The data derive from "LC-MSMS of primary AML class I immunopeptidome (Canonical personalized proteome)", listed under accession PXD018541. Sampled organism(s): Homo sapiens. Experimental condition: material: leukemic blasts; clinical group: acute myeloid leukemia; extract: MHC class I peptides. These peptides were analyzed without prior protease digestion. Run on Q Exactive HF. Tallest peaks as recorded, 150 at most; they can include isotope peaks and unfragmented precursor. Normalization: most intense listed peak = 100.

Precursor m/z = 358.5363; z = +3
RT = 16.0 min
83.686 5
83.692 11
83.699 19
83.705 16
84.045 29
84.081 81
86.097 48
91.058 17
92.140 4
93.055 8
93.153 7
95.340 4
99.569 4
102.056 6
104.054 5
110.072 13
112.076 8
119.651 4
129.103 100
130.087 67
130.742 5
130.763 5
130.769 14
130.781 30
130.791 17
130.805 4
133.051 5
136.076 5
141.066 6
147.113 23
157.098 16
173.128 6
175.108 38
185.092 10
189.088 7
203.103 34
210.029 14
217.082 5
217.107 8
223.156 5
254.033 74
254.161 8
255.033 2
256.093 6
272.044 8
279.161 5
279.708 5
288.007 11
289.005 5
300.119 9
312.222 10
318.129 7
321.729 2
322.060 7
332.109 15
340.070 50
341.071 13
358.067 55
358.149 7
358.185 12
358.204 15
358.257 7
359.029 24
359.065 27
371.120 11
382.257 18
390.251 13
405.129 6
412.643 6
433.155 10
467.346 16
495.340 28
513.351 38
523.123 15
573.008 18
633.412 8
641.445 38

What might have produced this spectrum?
TTDDPRKLK 0.98

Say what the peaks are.
  147.11 y1
  641.45 y5
  203.10 b2
  318.13 b3
  433.16 b4
  129.10 y1-H2O
  130.09 y1-NH3
  185.09 b2-H2O
  300.12 b3-H2O
  175.11 a2
  332.11 int(TDD)
  382.26 int(PRK)
  495.34 int(PRKL)
  84.08 Imm-K-NH3
  86.10 Imm-L/I

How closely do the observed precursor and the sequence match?
Since the calculated m/z is 358.5365, the error works out to -0.6 ppm.

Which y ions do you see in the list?
y1 and y5.